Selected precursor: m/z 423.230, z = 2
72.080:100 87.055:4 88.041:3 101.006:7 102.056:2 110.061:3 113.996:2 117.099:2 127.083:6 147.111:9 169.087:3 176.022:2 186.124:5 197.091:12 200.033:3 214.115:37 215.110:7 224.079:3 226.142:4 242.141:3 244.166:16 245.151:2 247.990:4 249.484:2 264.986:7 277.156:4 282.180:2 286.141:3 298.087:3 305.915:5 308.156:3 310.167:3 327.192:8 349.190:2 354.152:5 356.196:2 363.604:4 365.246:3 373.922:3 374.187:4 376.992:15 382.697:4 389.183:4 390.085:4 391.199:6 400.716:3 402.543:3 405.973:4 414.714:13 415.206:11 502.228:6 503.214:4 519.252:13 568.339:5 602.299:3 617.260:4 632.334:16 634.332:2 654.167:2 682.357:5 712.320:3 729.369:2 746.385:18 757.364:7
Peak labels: y1 +K = 147.11; y2 +P = 244.17; y3 +M(+15.99) = 391.20; y4 +Q = 519.25; y5 +L = 632.33; y6 +N = 746.39; b2 +VN = 214.12; b5 +LQM(+15.99) = 602.30; y4-NH3 = 502.23; y5-CH4SO = 568.34; y5-NH3²⁺ = 308.16; y6-NH3 = 729.37; b2-NH3 = 197.09; a2 = 186.12; parent-NH3²⁺ = 414.71; internal-LQM(+15.99) = 389.18; immonium V = 72.08; immonium N = 87.06
Proposed peptide: VNLQM(+15.99)PK
Match probability: 99%
Monoisotopic mass: 844.4477 Da; Species: Haloferax mediterranei; Observed mass: 844.445 Da; Order not fixed by the main ion series: none

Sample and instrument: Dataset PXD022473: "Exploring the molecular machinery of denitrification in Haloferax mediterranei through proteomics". The sample was sourced from Haloferax mediterranei ATCC 33500. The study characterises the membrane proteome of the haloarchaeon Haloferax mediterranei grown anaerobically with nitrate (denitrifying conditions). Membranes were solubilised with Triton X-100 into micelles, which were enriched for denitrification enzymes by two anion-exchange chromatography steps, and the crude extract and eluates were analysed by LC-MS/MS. The sample: strain: R-4 (ATCC 33500); material: membrane fraction (detergent micelles); genotype: wild type; treatment: anaerobic with 50 mM nitrate (denitrifying); time: 6 days anaerobic incubation; medium: 20% salt water with 0.5% yeast extract; extract: Triton X-100 solubilised membrane proteins; method: reversed-phase peptide LC, positive ESI QTOF, Auto MS/MS. Protease used: trypsin. Dissociation method: CID.